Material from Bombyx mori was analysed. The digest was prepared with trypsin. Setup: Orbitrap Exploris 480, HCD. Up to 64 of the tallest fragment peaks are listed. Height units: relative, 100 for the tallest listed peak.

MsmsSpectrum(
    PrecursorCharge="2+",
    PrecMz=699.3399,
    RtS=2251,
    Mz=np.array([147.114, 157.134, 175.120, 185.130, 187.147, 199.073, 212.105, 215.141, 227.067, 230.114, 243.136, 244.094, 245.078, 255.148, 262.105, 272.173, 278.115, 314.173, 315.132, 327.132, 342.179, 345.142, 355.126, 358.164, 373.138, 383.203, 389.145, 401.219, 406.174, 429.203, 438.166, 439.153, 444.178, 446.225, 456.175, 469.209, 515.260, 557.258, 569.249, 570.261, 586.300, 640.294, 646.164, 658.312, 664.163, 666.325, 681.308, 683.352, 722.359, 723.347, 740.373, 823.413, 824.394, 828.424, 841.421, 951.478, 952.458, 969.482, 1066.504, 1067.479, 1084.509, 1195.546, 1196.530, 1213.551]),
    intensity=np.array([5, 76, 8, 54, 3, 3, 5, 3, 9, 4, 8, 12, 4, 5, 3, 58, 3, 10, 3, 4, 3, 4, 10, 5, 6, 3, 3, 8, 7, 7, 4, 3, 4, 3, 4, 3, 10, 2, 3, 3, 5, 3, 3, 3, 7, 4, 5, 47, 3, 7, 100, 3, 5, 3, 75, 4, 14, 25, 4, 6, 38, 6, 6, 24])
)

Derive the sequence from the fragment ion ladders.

Charge 2+ and m/z 699.3399 put the neutral mass of the precursor at 1396.665 Da.

In the y series, reading runs from the C-terminus and begins at water plus a proton (19.018):
y1 175.120: +156.102 = R
y2 272.173: +97.053 = P
y3 401.219: +129.046 = E
y4 515.260: +114.041 = N
y5 586.300: +71.040 = A
y6 683.352: +97.052 = P
y7 740.373: +57.021 = G
y8 841.421: +101.048 = T
y9 969.482: +128.061 = Q
y10 1084.509: +115.027 = D
y11 1213.551: +129.042 = E
Remaining mass between the last y ion and MH+: 184.12 = a gap (could be A + L/I, in either order)

b series, read from the N-terminus, beginning at a proton (1.007):
b2 185.130: +184.123 = a gap (could be A + L/I, in either order)
b3 314.173: +129.043 = E
b4 429.203: +115.030 = D
b5 557.258: +128.055 = Q
b6 658.312: +101.054 = T

Together the steps give [gap 184.123]EDQTGPANEPR, with each open stretch written as its mass.

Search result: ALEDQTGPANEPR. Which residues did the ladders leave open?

AL accounts for the 184.123 gap (calc. 184.121).
Whole peptide: calculated 1396.658 Da, measured 1396.665.

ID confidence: confident
Fragment matches: 740.373 -> y7; 157.134 -> a2; 841.421 -> y8; 272.173 -> y2; 185.130 -> b2; 683.352 -> y6; 1084.509 -> y10; 969.482 -> y9; 1213.551 -> y11; 952.458 -> y9-NH3; 244.094 -> DQ internal; 515.260 -> y4; 314.173 -> b3; 355.126 -> EDQ-H2O internal; 227.067 -> ED-H2O internal; 401.219 -> y3; 175.120 -> y1; 243.136 -> LE internal; 429.203 -> b4; 723.347 -> y7-NH3; 373.138 -> EDQ internal; 1196.530 -> y11-NH3; 1067.479 -> y10-NH3; 1195.546 -> y11-H2O; 255.148 -> y2-NH3; 358.164 -> LED internal; 586.300 -> y5; 824.394 -> y8-NH3; 212.105 -> QT-H2O internal; 230.114 -> QT internal; 327.132 -> DQT-H2O internal; 951.478 -> y9-H2O; 245.078 -> ED internal; 345.142 -> DQT internal; 666.325 -> y6-NH3; 1066.504 -> y10-H2O; 823.413 -> y8-H2O; 215.141 -> LE-CO internal; 342.179 -> y6++; 640.294 -> b6-H2O; 315.132 -> ANE internal; 658.312 -> b6; 722.359 -> y7-H2O; 383.203 -> y3-H2O; 557.258 -> b5